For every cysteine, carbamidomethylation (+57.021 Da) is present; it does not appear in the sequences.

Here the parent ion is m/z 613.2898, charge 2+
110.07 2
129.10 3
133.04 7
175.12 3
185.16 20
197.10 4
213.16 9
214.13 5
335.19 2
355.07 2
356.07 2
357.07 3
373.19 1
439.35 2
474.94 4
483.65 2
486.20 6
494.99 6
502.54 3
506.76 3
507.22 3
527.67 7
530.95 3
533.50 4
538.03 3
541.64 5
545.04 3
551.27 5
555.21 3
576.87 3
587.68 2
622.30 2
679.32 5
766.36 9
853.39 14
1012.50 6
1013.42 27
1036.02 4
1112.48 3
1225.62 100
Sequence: IVCSSGASESTK
How sure: near certain, 99%
Also possible: n/a
Calculated monoisotopic mass: 1224.5656 Da | Intensity explained: 36% | Protein: Coronin (Tb08.28F14.610, Q57W63) | Location: 226-237 | Protein's organism: Trypanosoma brucei | Order taken from the database: S8-E9, S10-K12
Annotation:
110.07 2 "?"
129.10 3 "y1-H2O"
133.04 7 "Imm-C(cam)"
175.12 3 "?"
185.16 20 "a2"
197.10 4 "?"
213.16 9 "b2"
214.13 5 "?"
335.19 2 "y3"
355.07 2 "?"
356.07 2 "?"
357.07 3 "?"
373.19 1 "b3"
439.35 2 "?"
474.94 4 "?"
483.65 2 "?"
486.20 6 "?"
494.99 6 "?"
502.54 3 "?"
506.76 3 "?"
507.22 3 "y10²⁺"
527.67 7 "?"
530.95 3 "?"
533.50 4 "?"
538.03 3 "?"
541.64 5 "?"
545.04 3 "?"
551.27 5 "y5"
555.21 3 "?"
576.87 3 "?"
587.68 2 "?"
622.30 2 "y6"
679.32 5 "y7"
766.36 9 "y8"
853.39 14 "y9"
1012.50 6 "?"
1013.42 27 "y10"
1036.02 4 "?"
1112.48 3 "y11"
1225.62 100 "?"

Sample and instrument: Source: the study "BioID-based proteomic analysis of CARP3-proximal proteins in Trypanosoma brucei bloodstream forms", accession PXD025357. Sample organism: Trypanosoma brucei. Sample conditions: material: cells; time: bloodstream form. Proteolysis: trypsin. Tandem mass spectra were obtained on Q Exactive. The software merged each recognised isotope cluster into one peak at charge 1.